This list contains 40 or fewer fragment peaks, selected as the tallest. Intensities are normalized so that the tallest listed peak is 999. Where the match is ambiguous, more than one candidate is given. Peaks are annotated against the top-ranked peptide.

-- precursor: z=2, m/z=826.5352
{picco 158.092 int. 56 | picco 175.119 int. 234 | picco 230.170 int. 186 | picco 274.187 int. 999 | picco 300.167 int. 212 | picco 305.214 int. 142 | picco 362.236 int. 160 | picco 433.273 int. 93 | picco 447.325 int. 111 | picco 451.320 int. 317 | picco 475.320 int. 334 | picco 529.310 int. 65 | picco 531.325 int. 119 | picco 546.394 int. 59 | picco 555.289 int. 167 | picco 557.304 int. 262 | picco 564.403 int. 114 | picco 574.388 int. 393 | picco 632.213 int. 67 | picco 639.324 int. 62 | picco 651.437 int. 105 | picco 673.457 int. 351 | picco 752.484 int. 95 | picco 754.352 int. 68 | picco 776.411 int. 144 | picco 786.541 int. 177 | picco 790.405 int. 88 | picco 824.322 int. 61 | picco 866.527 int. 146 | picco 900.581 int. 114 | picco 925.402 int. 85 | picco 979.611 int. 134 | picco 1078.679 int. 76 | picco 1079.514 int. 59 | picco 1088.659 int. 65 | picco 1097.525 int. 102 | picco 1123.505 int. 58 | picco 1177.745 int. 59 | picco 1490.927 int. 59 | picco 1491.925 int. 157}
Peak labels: 574.388 -> b3; 673.457 -> b4; 475.320 -> b2; 451.320 -> y1; 786.541 -> b5; 362.236 -> b1; 866.527 -> y5; 305.214 -> tag ion; 979.611 -> y6; 531.325 -> y7-NH3^2+; 564.403 -> y2; 900.581 -> b6; 447.325 -> a2; 651.437 -> y3; 752.484 -> y4; 1078.679 -> y7; 1088.659 -> b8; 1177.745 -> y8; 546.394 -> a3
Sequence: (+304.21)-GIVVLNTSLK(+304.21)
Probability correct: 0.99
Other contenders: none in contention
Mods: a TMTpro tag on the N-terminus and a TMTpro tag on K10 | Calculated mass: 1651.0529 Da | Mass error: +1.8 ppm | Share of listed intensity explained: 48% | Cleavages seen: 9 of 9

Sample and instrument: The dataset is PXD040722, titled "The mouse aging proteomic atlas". Biological source: Mus musculus. Sample details: strain: C57BL/6J; genotype: wild type; mixed in run: ages 6, 15, 24 and 30 months. For digestion, trypsin was used. For these measurements the instrument was Orbitrap Fusion Lumos.